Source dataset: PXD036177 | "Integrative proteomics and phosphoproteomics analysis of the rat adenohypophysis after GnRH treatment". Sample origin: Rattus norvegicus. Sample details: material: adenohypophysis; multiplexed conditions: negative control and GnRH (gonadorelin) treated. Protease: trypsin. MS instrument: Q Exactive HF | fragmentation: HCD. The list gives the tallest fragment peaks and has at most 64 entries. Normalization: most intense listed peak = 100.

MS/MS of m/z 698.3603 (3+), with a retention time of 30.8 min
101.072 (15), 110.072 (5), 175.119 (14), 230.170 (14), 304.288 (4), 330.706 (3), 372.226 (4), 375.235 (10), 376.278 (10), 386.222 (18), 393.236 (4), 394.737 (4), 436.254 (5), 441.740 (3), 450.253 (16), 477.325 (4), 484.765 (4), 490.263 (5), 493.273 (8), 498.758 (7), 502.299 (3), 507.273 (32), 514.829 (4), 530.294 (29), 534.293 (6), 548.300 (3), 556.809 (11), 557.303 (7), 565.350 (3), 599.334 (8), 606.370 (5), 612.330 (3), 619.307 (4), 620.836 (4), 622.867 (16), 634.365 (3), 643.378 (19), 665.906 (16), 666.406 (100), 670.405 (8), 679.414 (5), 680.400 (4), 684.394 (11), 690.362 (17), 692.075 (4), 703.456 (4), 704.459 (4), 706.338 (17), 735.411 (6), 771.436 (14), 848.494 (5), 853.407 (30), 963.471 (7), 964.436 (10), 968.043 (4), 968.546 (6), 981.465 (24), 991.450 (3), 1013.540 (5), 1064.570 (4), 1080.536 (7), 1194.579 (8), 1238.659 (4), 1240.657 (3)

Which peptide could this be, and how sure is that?
[+229.1629]-YHLQQNVQFSEDTVR, 99%

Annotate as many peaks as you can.
507.273: b6++
853.407: y7
530.294: b2
981.465: y8
643.378: b3
386.222: b4++
706.338: y6
450.253: b5++
101.072: imm Q
230.170: tag ion
771.436: b4
175.119: y1
556.809: b7++
964.436: y8-NH3
375.235: y3
1194.579: y10
1080.536: y9
498.758: b6-NH3++
1013.540: b6
490.263: y4
110.072: imm H
393.236: b1
620.836: b8++
619.307: y5
1240.657: b8
502.299: a2
441.740: b5-NH3++
548.300: b7-NH3++

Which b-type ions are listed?
b1, b2, b3, b4, b5, b6, b7 and b8.

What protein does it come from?
Serine/threonine-protein kinase 32C (Stk32c, D4A3D9), residues 181 to 195.

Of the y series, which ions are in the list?
y1, y3, y4, y5, y6, y7, y8, y9 and y10.